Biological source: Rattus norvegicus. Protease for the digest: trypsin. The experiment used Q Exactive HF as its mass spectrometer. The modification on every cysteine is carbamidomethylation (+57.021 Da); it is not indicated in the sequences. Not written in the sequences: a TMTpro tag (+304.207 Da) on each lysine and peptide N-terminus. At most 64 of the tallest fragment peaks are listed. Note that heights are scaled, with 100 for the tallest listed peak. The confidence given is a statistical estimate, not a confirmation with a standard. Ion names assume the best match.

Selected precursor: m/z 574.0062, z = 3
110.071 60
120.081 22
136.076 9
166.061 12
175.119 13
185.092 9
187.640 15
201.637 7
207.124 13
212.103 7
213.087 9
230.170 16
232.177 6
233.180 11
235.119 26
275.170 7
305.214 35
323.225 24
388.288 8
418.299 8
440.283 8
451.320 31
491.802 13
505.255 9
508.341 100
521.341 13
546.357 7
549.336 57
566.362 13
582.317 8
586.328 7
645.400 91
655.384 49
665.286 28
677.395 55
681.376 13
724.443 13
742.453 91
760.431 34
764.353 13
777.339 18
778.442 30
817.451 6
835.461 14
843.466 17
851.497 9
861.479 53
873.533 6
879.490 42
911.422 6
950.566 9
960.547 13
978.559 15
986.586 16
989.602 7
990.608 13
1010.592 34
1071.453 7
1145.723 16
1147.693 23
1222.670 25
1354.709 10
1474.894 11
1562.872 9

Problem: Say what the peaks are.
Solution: 451.320 -> y1, 508.341 -> y2, 645.400 -> y3, 742.453 -> y4, 549.336 -> b2, 677.395 -> b3, 778.442 -> b4, 879.490 -> b5, 978.559 -> b6, 724.443 -> y4-H2O, 760.431 -> b4-H2O, 861.479 -> b5-H2O, 960.547 -> b6-H2O, 521.341 -> a2, 851.497 -> a5, 950.566 -> a6, 207.124 -> int(PH-CO), 235.119 -> int(PH), 110.071 -> immonium H, 120.081 -> immonium F, 305.214 -> cleaved tag

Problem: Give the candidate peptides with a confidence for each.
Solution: PFQTTVPHGK
Chance of being right: 99%

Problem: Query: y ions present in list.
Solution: y1, y2, y3 and y4.